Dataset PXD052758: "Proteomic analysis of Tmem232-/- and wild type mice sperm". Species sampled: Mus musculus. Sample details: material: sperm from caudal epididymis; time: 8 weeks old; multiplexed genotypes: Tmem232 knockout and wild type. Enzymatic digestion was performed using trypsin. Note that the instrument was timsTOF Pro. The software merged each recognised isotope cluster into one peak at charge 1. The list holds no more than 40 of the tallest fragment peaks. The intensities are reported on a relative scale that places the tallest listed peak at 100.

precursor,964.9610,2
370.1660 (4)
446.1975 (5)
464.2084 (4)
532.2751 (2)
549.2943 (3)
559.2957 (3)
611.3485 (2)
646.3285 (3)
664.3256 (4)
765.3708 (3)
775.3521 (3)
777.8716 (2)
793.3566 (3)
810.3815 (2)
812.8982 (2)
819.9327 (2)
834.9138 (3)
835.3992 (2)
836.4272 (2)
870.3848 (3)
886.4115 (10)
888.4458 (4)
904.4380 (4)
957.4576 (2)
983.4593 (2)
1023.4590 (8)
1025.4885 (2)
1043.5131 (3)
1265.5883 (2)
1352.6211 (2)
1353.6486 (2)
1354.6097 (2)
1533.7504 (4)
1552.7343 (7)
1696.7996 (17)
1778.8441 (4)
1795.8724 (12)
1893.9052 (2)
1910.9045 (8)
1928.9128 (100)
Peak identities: 370.1660 (y3), 611.3485 (y5), 886.4115 (y7), 1023.4590 (y8), 1265.5883 (y10), 1352.6211 (y11), 1552.7343 (y13), 464.2084 (b5), 664.3256 (b7), 1043.5131 (b10), 1696.7996 (b15), 1795.8724 (b16), 446.1975 (b5-H2O), 775.3521 (b8-H2O), 888.4458 (b9-H2O), 1025.4885 (b10-H2O), 1778.8441 (b16-NH3), 1928.9128 (precursor)
ID: GTFASLSELHC[Carbamidomethyl]DKLHVD [0.99]
Mods: carbamidomethylation on C11
Molecular formula: C83H129N23O28S
Monoisotopic mass: 1927.9098 Da
Precursor mass error: -1.2 ppm
Explained intensity: 77%
Bond coverage: 10 of 16
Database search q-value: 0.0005
Neutral mass: 1927.907 Da
Specificity: one end was not made by the enzyme
Order not fixed by the main ion series: G1-A4, E8-L9, C11-D12, K13-L14